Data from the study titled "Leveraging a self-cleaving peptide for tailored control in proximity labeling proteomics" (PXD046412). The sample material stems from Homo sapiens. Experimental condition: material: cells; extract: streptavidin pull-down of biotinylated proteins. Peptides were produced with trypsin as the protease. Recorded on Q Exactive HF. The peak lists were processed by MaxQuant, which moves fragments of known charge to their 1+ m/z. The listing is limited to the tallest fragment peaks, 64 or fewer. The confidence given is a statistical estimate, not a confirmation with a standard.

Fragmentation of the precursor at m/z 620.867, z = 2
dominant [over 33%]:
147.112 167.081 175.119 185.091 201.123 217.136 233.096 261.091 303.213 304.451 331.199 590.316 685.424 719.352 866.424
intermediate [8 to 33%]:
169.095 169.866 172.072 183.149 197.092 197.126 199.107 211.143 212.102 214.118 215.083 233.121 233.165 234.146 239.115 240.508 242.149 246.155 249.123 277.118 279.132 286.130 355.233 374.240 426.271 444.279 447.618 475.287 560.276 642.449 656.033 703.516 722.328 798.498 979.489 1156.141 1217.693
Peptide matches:
  VNGTAIIQLPSK - 0.99
Share of listed intensity explained: 19% | Bond coverage: 7 of 11 | Protein match: Large ribosomal subunit protein uL2m (MRPL2, Q5T653) | Protein positions: 220-231 | Taxon: Homo sapiens | Measured neutral mass: 1239.719 Da | Stretches of unproven order: V1-N2, G3-A5, I7-Q8
Peak labels:
* 147.11 = y1
* 197.09 = b2-NH3
* 214.12 = b2
* 234.15 = y2
* 331.20 = y3
* 426.27 = y4-H2O
* 444.28 = y4
* 685.42 = y6
* 798.50 = y7